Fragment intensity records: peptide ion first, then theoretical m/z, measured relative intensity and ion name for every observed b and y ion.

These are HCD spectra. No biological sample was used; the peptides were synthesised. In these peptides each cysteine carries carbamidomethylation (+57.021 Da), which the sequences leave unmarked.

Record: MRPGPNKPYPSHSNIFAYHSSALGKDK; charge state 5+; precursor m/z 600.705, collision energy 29
Ion at 147.1128, int. 27 y1
Ion at 262.1397, int. 20 y2
Ion at 270.1416, int. 7 b5(2+)
Ion at 288.1489, int. 72 b2
Ion at 327.1630, int. 4 b6(2+)
Ion at 380.1991, int. 5 b10(3+)
Ion at 391.2105, int. 16 b7(2+)
Ion at 403.2243, int. 12 y8(2+)
Ion at 439.7369, int. 8 b8(2+)
Ion at 442.2231, int. 24 b4
Ion at 447.2562, int. 18 y4
Ion at 454.8960, int. 14 b12(3+)
Ion at 471.7538, int. 21 y9(2+)
Ion at 483.9067, int. 21 b13(3+)
Ion at 521.2686, int. 12 b9(2+)
Ion at 521.9210, int. 39 b14(3+)
Ion at 539.2759, int. 7 b5
Ion at 553.2855, int. 11 y10(2+)
Ion at 559.6157, int. 27 b15(3+)
Ion at 560.3402, int. 10 y5
Ion at 569.7949, int. 7 b10(2+)
Ion at 588.8040, int. 42 y11(2+)
Ion at 592.3005, int. 49 y16(3+)
Ion at 608.6385, int. 12 b16(3+)
Ion at 613.3110, int. 19 b11(2+)
Ion at 621.3112, int. 6 y17(3+)
Ion at 631.3774, int. 19 y6
Ion at 653.3188, int. 75 b6
Ion at 653.6622, int. 100 y18(3+)
Ion at 662.3383, int. 43 y12(2+)
Ion at 681.8404, int. 23 b12(2+)
Ion at 708.0166, int. 24 y19(3+)
Ion at 718.4094, int. 37 y7
Ion at 718.8802, int. 36 y13(2+)
Ion at 732.3583, int. 6 b19(3+)
Ion at 740.3675, int. 90 y20(3+)
Ion at 775.9017, int. 15 y14(2+)
Ion at 781.4138, int. 45 b7
Ion at 805.4414, int. 56 y8
Ion at 819.4177, int. 26 y15(2+)
Ion at 942.5003, int. 12 y9
Ion at 947.9727, int. 21 b17(2+)
Ion at 979.9896, int. 38 y18(2+)
Ion at 1105.5636, int. 6 y10

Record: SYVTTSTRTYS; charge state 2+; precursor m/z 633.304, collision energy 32
Ion at 106.0499, int. 3 y1
Ion at 251.1026, int. 68 b2
Ion at 269.1132, int. 2 y2
Ion at 350.1711, int. 8 b3
Ion at 451.2187, int. 4 b4
Ion at 499.2511, int. 2 b9(2+)
Ion at 526.2620, int. 4 y4
Ion at 627.3097, int. 8 y5
Ion at 714.3417, int. 27 y6
Ion at 815.3893, int. 47 y7
Ion at 896.4472, int. 4 b8
Ion at 916.4371, int. 100 y8
Ion at 997.4949, int. 6 b9
Ion at 1015.5055, int. 47 y9

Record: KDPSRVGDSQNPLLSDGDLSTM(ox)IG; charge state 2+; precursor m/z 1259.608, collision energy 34
Ion at 244.1292, int. 21 b2
Ion at 336.1588, int. 35 y3
Ion at 437.2065, int. 25 y4
Ion at 584.3151, int. 9 b5
Ion at 641.3127, int. 14 b12(2+)
Ion at 683.3835, int. 11 b6
Ion at 697.8548, int. 20 b13(2+)
Ion at 740.4050, int. 12 b7
Ion at 754.3968, int. 26 b14(2+)
Ion at 797.9128, int. 8 b15(2+)
Ion at 809.3710, int. 7 y8
Ion at 855.4263, int. 86 b16(2+)
Ion at 855.4319, int. 86 b8
Ion at 941.4505, int. 100 b18(2+)
Ion at 942.4639, int. 8 b9
Ion at 997.9926, int. 13 b19(2+)
Ion at 1041.5085, int. 9 b20(2+)
Ion at 1070.5225, int. 18 b10
Ion at 1092.0323, int. 11 b21(2+)
Ion at 1184.5654, int. 62 b11
Ion at 1394.7023, int. 16 b13
Ion at 1507.7864, int. 9 b14

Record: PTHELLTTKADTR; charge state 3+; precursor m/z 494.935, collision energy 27
Ion at 175.1190, int. 4 y1
Ion at 199.1077, int. 16 b2
Ion at 276.1666, int. 100 y2
Ion at 289.6503, int. 1 b5(2+)
Ion at 295.6665, int. 7 y5(2+)
Ion at 336.1666, int. 3 b3
Ion at 346.1903, int. 6 y6(2+)
Ion at 346.1923, int. 6 b6(2+)
Ion at 391.1936, int. 5 y3
Ion at 396.7141, int. 9 y7(2+)
Ion at 396.7162, int. 9 b7(2+)
Ion at 453.2562, int. 3 y8(2+)
Ion at 462.2307, int. 26 y4
Ion at 465.2092, int. 6 b4
Ion at 509.7982, int. 5 y9(2+)
Ion at 511.2875, int. 3 b9(2+)
Ion at 546.8060, int. 3 b10(2+)
Ion at 574.3195, int. 21 y10(2+)
Ion at 578.2933, int. 11 b5
Ion at 590.3256, int. 12 y5
Ion at 604.3195, int. 52 b11(2+)
Ion at 642.8489, int. 68 y11(2+)
Ion at 691.3734, int. 21 y6
Ion at 691.3774, int. 21 b6
Ion at 693.3728, int. 32 y12(2+)
Ion at 792.4210, int. 14 y7
Ion at 792.4250, int. 14 b7
Ion at 893.4727, int. 4 b8
Ion at 905.5051, int. 4 y8
Ion at 1018.5891, int. 5 y9
Ion at 1147.6317, int. 1 y10

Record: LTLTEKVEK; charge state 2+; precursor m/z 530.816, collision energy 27
Ion at 147.1128, int. 14 y1
Ion at 215.1390, int. 62 b2
Ion at 276.1554, int. 7 y2
Ion at 328.2231, int. 1 b3
Ion at 367.2082, int. 3 y6(2+)
Ion at 375.2238, int. 6 y3
Ion at 393.2420, int. 1 b7(2+)
Ion at 423.7502, int. 78 y7(2+)
Ion at 429.2708, int. 4 b4
Ion at 457.7633, int. 1 b8(2+)
Ion at 474.2740, int. 81 y8(2+)
Ion at 503.3188, int. 11 y4
Ion at 558.3134, int. 2 b5
Ion at 632.3614, int. 19 y5
Ion at 686.4083, int. 2 b6
Ion at 733.4091, int. 71 y6
Ion at 785.4767, int. 6 b7
Ion at 846.4931, int. 100 y7
Ion at 914.5193, int. 13 b8
Ion at 947.5408, int. 28 y8

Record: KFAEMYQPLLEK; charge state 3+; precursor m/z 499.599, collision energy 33
Ion at 147.1128, int. 12 y1
Ion at 276.1554, int. 12 y2
Ion at 300.1918, int. 15 y5(2+)
Ion at 347.2078, int. 4 b3
Ion at 385.6807, int. 1 b6(2+)
Ion at 389.2395, int. 24 y3
Ion at 476.2504, int. 19 b4
Ion at 498.2364, int. 1 b8(2+)
Ion at 502.3235, int. 12 y4
Ion at 599.3763, int. 100 y5
Ion at 607.2908, int. 54 b5
Ion at 611.3128, int. 1 y10(2+)
Ion at 611.3204, int. 1 b10(2+)
Ion at 727.4349, int. 3 y6
Ion at 770.3542, int. 22 b6
Ion at 890.4982, int. 2 y7
Ion at 898.4128, int. 4 b7

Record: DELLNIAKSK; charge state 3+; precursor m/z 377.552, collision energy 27
Ion at 147.1128, int. 11 y1
Ion at 181.6235, int. 1 y3(2+)
Ion at 217.1421, int. 3 y4(2+)
Ion at 234.1448, int. 22 y2
Ion at 245.0768, int. 61 b2
Ion at 273.6841, int. 5 y5(2+)
Ion at 330.7056, int. 22 y6(2+)
Ion at 358.1609, int. 11 b3
Ion at 362.2398, int. 20 y3
Ion at 387.2476, int. 62 y7(2+)
Ion at 433.2769, int. 67 y4
Ion at 443.7896, int. 31 y8(2+)
Ion at 471.2449, int. 2 b4
Ion at 508.3109, int. 3 y9(2+)
Ion at 546.3610, int. 41 y5
Ion at 585.2878, int. 1 b5
Ion at 660.4039, int. 100 y6
Ion at 773.4880, int. 19 y7

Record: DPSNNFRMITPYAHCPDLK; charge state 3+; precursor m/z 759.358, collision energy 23
Ion at 147.1128, int. 14 y1
Ion at 213.0870, int. 3 b2
Ion at 260.1969, int. 96 y2
Ion at 300.1190, int. 3 b3
Ion at 385.1867, int. 12 y6(2+)
Ion at 472.2766, int. 4 y4
Ion at 481.7111, int. 10 b8(2+)
Ion at 538.2531, int. 15 b9(2+)
Ion at 550.7633, int. 75 y9(2+)
Ion at 588.7770, int. 50 b10(2+)
Ion at 601.2872, int. 20 y10(2+)
Ion at 632.3073, int. 10 y5
Ion at 754.3536, int. 39 b13(2+)
Ion at 769.3661, int. 18 y6
Ion at 822.8830, int. 10 b14(2+)
Ion at 840.4033, int. 10 y7
Ion at 902.8983, int. 6 b15(2+)
Ion at 951.4247, int. 20 b16(2+)
Ion at 962.4149, int. 9 b8
Ion at 1003.4666, int. 4 y8
Ion at 1008.9382, int. 100 b17(2+)
Ion at 1032.4932, int. 10 y17(2+)
Ion at 1065.4802, int. 12 b18(2+)
Ion at 1075.4989, int. 10 b9
Ion at 1100.5193, int. 41 y9
Ion at 1176.5466, int. 29 b10
Ion at 1201.5670, int. 13 y10

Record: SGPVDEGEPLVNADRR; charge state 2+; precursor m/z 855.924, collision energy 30
Ion at 175.1190, int. 13 y1
Ion at 331.2201, int. 48 y2
Ion at 456.2089, int. 2 b5
Ion at 470.7698, int. 13 y8(2+)
Ion at 563.8018, int. 28 y10(2+)
Ion at 628.3231, int. 100 y11(2+)
Ion at 631.3270, int. 3 y5
Ion at 685.8366, int. 3 y12(2+)
Ion at 771.3156, int. 12 b8
Ion at 783.8972, int. 10 y14(2+)
Ion at 812.4079, int. 2 y15(2+)
Ion at 940.5323, int. 14 y8
Ion at 1380.6278, int. 10 b14

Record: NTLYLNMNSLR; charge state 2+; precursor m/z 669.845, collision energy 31
Ion at 175.1190, int. 10 y1
Ion at 216.0979, int. 45 b2
Ion at 288.2030, int. 3 y2
Ion at 329.1819, int. 27 b3
Ion at 375.2350, int. 6 y3
Ion at 424.2263, int. 1 y7(2+)
Ion at 489.2780, int. 10 y4
Ion at 492.2453, int. 6 b4
Ion at 505.7580, int. 1 y8(2+)
Ion at 562.3000, int. 1 y9(2+)
Ion at 605.3293, int. 1 b5
Ion at 620.3185, int. 16 y5
Ion at 734.3614, int. 55 y6
Ion at 847.4454, int. 72 y7
Ion at 1010.5088, int. 100 y8
Ion at 1123.5929, int. 37 y9
Ion at 1224.6405, int. 1 y10